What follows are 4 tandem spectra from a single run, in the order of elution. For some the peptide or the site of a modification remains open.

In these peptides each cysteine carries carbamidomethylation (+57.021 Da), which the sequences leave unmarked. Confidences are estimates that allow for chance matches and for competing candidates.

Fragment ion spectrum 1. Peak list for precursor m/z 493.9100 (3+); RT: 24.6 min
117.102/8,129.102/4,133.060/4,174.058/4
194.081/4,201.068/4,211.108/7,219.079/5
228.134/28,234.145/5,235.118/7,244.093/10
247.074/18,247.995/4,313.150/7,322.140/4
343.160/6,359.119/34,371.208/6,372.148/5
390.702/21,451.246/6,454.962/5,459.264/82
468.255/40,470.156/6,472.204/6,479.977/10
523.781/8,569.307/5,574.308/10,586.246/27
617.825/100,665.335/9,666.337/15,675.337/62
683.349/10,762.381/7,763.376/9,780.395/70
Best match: VQDQDLPNTPHSK selected as M+1
Conf.: 0.80
Could also be: VQDQ(+0.98)DLPNTPHSK 0.10
Protein's organism: Homo sapiens
Identified fragments for the leading candidate: y7 (780.395); y4 (468.255); int DQD (359.119); b2 (228.134); b5 (586.246); y7²⁺ (390.702); y6-H2O M+1 (666.337); y6 (683.349); y6-H2O (665.335); y7-NH3 (763.376); y7-H2O (762.381); b2-NH3 (211.108); int PNT (313.150); int DQDL (472.204); y3 (371.208); b3 (343.160); y5 (569.307); int QDQ (372.148); y2 (234.145); y1-H2O (129.102)

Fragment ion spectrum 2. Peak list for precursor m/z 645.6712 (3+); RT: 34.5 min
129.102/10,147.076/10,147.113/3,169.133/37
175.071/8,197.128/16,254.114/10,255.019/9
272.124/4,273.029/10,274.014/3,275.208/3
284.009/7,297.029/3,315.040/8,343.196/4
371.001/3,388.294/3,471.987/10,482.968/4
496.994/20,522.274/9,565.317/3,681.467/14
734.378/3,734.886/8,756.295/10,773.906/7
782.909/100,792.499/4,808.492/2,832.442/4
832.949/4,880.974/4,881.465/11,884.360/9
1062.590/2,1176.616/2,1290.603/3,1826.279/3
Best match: SSPVPYQDHDQPPVLKK
Conf.: 0.99
Could also be: n/a
Molecular formula: C87H135N23O27; Theoretical neutral mass: 1933.9898 Da; Backbone bonds with an ion: 8 of 16; Protein's organism: Homo sapiens
Identified fragments: y13²⁺ (782.909); int PV-CO (169.133); int PV (197.128); y6 (681.467); y1-H2O (129.102); b3-H2O (254.114); a2 (147.076); int PYQDHD (756.295); b2 (175.071); y13-H2O²⁺ (773.906); y14²⁺ M+1 (832.949); y7-NH3 (792.499); y15²⁺ (880.974); b3 (272.124); y14²⁺ (832.442); y3 (388.294); y1 (147.113); y12²⁺ (734.378); y2 (275.208)

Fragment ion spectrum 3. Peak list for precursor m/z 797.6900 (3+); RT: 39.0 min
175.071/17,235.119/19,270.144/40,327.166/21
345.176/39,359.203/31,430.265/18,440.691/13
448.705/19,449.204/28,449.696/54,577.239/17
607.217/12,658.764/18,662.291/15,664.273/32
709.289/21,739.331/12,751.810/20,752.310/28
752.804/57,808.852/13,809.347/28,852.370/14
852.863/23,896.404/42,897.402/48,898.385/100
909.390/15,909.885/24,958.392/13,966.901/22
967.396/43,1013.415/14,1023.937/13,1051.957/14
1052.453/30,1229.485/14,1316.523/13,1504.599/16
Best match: SSLGLDNSLSTSSEDPHSGCPSR selected as M+1
Conf.: 0.85
Could also be: SSLGLDN(+0.98)SLSTSSEDPHSGCPSR 0.05
Molecular formula: C94H152N30O41S; Theoretical neutral mass: 2389.0452 Da; Backbone bonds with an ion: 10 of 22; Protein's organism: Homo sapiens
Identified fragments for the leading candidate: y8 (897.402); y18²⁺ M+1 (967.396); b3-H2O (270.144); b4 (345.176); y3 (359.203); y20²⁺ M+1 (1052.453); y8²⁺ (449.204); y15²⁺ M+1 (809.347); y14²⁺ (752.310); y17²⁺ M+1 (909.885); y18²⁺ (966.901); b4-H2O (327.166); b2 (175.071); y17²⁺ (909.390); y20²⁺ (1051.957); y16²⁺ (852.370); y15²⁺ (808.852); y8-NH3²⁺ (440.691); y18-NH3²⁺ (958.392); y21³⁺ (739.331)

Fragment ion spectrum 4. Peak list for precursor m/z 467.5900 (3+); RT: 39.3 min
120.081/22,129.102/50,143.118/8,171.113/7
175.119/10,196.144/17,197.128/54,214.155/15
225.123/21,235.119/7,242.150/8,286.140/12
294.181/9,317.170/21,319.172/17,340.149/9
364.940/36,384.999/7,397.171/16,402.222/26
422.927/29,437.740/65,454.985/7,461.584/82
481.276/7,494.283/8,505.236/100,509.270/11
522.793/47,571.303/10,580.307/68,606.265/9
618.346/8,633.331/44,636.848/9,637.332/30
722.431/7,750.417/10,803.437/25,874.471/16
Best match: QLDGLAGLKGEGSR
Conf.: 0.99
Could also be: n/a
Molecular formula: C58H101N19O21; Theoretical neutral mass: 1399.7419 Da; Backbone bonds with an ion: 10 of 13; Protein's organism: Homo sapiens
Identified fragments: y5 (505.236); prec-H2O³⁺ (461.584); y12²⁺ (580.307); y9²⁺ (437.740); y11²⁺ (522.793); y6 (633.331); b7-H2O (637.332); y8²⁺ (402.222); y8 (803.437); b2-NH3 (225.123); y6²⁺ (317.170); y3 (319.172); y9 (874.471); b4-NH3 (397.171); a2 (214.155); int LDG (286.140); b5-H2O (509.270); y1 (175.119); b8-H2O (750.417); y12-H2O²⁺ (571.303); y13²⁺ (636.848); b3-NH3 (340.149); y10²⁺ (494.283); b2 (242.150); int GL-CO (143.118); int GL (171.113)

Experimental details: Derived from Homo sapiens. Proteins were digested with trypsin. How were the ions fragmented? By HCD.